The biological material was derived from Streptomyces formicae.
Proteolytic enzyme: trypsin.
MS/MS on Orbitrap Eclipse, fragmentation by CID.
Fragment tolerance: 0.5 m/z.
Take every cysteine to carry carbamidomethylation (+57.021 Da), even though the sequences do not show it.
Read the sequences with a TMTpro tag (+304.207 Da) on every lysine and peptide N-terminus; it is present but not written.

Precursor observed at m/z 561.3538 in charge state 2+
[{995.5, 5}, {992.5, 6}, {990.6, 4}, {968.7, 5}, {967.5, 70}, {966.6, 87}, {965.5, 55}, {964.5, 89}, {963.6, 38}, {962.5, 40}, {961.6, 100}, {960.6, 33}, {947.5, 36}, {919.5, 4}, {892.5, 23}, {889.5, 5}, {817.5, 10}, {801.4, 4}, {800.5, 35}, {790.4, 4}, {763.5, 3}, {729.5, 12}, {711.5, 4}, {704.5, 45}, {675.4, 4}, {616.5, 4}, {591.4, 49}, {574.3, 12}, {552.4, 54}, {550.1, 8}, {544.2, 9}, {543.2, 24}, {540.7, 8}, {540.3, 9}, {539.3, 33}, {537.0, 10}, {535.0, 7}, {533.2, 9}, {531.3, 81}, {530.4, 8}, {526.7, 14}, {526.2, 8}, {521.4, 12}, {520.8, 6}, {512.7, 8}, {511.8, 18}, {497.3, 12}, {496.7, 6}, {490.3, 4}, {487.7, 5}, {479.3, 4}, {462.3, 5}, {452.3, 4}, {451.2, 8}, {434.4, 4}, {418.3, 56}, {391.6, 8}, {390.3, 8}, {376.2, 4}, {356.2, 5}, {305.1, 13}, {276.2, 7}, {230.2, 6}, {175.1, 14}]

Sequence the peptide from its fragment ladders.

The neutral mass is 1120.693 Da for the 2+ precursor at m/z 561.3538.

y ions read from the C-terminal end; the starting point is water plus a proton (19.018):
y1 175.1: +156.1 = R
y ion 591.4: +416.3 = a stretch that the mass alone does not identify
y ion 704.5: +113.1 = L/I
What is left from the last y ion to MH+: 417.2 = L/I with the terminal +304.21

b ladder as read from the N-terminus, with a proton (1.007) as the base:
b1 418.3: +417.3 = L/I with the terminal +304.21
b2 531.3: +113.0 = L/I
b4 729.5: +198.2 = tentatively P + T, or V + V, order unknown
b5 800.5: +71.0 = A
b6 947.5: +147.0 = F
From the final b ion to the full peptide (MH+, water subtracted): 156.2 = R

These singly charged ions give only part of the sequence: LL{198.2}AFR. Mass does not tell L from I, so L stands for either.

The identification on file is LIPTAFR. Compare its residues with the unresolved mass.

Gap 198.2 -> PT (198.100)
Whole peptide: calculated 1120.693 Da, measured 1120.693.

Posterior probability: 0.99
Fragment ions: y1 175.1; y2-NH3 305.1; y3-NH3 376.2; a1 390.3; b1 418.3; b2 531.3; precursor-H2O^2 552.4; y5-NH3 574.3; y5 591.4; y6 704.5; b4-H2O 711.5; b4 729.5; b5 800.5; b5 M+1 801.4; b6 947.5